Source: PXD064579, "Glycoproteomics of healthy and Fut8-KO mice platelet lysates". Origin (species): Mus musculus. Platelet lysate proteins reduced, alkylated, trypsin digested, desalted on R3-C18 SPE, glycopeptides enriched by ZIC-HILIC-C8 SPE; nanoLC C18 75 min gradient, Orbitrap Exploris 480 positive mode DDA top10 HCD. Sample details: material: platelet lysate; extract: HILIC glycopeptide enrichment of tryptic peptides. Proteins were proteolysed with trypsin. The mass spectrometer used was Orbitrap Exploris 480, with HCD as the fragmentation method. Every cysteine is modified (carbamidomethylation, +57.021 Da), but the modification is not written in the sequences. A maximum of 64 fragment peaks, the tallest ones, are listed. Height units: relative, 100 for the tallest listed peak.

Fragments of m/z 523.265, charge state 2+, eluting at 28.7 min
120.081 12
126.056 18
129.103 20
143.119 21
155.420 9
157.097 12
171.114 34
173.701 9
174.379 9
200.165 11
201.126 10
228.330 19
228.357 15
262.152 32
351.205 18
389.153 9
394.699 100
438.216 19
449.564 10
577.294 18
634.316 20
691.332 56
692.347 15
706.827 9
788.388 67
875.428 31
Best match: VASPGGSIDSR (99%)
PTMs: none
Formula: C42H72N14O17
Calculated mass: 1044.5200 Da
Matched intensity: 68%
Backbone bonds with an ion: 6 of 10
Protein match: Filamin-A (Flna, Q8BTM8)
Protein positions: 14-24
Taxon: Mus musculus
Observed mass: 1044.515 Da
Residues the ladder does not order: V1-A2, S7-D9, S10-R11
Marked peaks:
120.081 12 n/a
126.056 18 n/a
129.103 20 n/a
143.119 21 a2
155.420 9 n/a
157.097 12 n/a
171.114 34 b2
173.701 9 n/a
174.379 9 n/a
200.165 11 n/a
201.126 10 int. SI
228.330 19 n/a
228.357 15 n/a
262.152 32 y2
351.205 18 n/a
389.153 9 n/a
394.699 100 y8²⁺
438.216 19 y9²⁺
449.564 10 n/a
577.294 18 y5
634.316 20 y6
691.332 56 y7
692.347 15 n/a
706.827 9 n/a
788.388 67 y8
875.428 31 y9